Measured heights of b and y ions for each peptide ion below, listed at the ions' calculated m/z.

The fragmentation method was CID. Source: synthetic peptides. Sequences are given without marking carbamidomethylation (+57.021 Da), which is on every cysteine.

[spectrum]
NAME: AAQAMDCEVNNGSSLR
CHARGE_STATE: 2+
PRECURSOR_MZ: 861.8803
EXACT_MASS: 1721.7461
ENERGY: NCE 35
  271.140 (56) [b3]
  288.203 (64) [y2]
  342.177 (92) [b4]
  375.235 (207) [y3]
  462.267 (128) [y4]
  473.218 (97) [b5]
  488.246 (24) [y9++]
  519.289 (370) [y5]
  568.262 (50) [y10++]
  588.245 (148) [b6]
  633.331 (327) [y6]
  691.295 (68) [y12++]
  726.814 (83) [y13++]
  747.374 (999) [y7]
  748.275 (467) [b7]
  790.843 (231) [y14++]
  826.362 (281) [y15++]
  846.443 (304) [y8]
  877.318 (114) [b8]
  975.485 (272) [y9]
  976.386 (602) [b9]
  1090.429 (131) [b10]
  1135.516 (286) [y10]
  1204.472 (166) [b11]
  1250.543 (561) [y11]
  1261.494 (77) [b12]
  1348.526 (123) [b13]
  1381.583 (245) [y12]
  1435.558 (63) [b14]
  1452.621 (207) [y13]
  1548.642 (87) [b15]

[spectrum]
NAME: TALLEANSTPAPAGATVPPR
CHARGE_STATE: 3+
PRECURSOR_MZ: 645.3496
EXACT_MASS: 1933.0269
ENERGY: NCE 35
  185.116 (31) [y3++]
  272.172 (414) [y2]
  285.174 (42) [y5++]
  286.176 (221) [b3]
  320.692 (17) [y6++]
  349.203 (33) [y7++]
  369.224 (999) [y3]
  399.260 (355) [b4]
  433.248 (510) [y9++]
  468.293 (341) [y4]
  517.293 (360) [y11++]
  528.303 (599) [b5]
  567.817 (288) [y12++]
  569.341 (821) [y5]
  599.340 (695) [b6]
  611.333 (147) [y13++]
  640.378 (84) [y6]
  668.354 (194) [y14++]
  697.399 (422) [y7]
  713.383 (244) [b7]
  768.394 (215) [y16++]
  768.436 (215) [y8]
  800.415 (292) [b8]
  824.936 (159) [y17++]
  865.489 (287) [y9]
  881.478 (756) [y18++]
  901.463 (374) [b9]
  936.526 (30) [y10]
  998.515 (58) [b10]
  1033.579 (185) [y11]
  1069.552 (229) [b11]
  1134.627 (13) [y12]
  1166.605 (38) [b12]
  1237.642 (18) [b13]
  1294.664 (4) [b14]
  1365.701 (21) [b15]
  1466.749 (5) [b16]

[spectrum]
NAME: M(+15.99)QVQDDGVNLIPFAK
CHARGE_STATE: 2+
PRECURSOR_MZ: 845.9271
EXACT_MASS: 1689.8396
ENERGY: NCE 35
  276.101 (30) [b2]
  365.218 (26) [y3]
  375.170 (78) [b3]
  451.279 (1) [y8++]
  462.271 (999) [y4]
  503.228 (26) [b4]
  537.303 (1) [y10++]
  575.355 (115) [y5]
  618.255 (39) [b5]
  658.846 (3) [y12++]
  688.439 (28) [y6]
  708.380 (8) [y13++]
  733.282 (53) [b6]
  772.409 (17) [y14++]
  790.304 (9) [b7]
  802.482 (118) [y7]
  889.372 (57) [b8]
  901.551 (15) [y8]
  958.572 (91) [y9]
  1003.415 (19) [b9]
  1073.599 (81) [y10]
  1116.499 (93) [b10]
  1188.626 (111) [y11]
  1229.583 (695) [b11]
  1316.684 (144) [y12]
  1326.636 (6) [b12]
  1415.753 (96) [y13]
  1473.704 (16) [b13]
  1543.812 (4) [y14]
  1544.741 (19) [b14]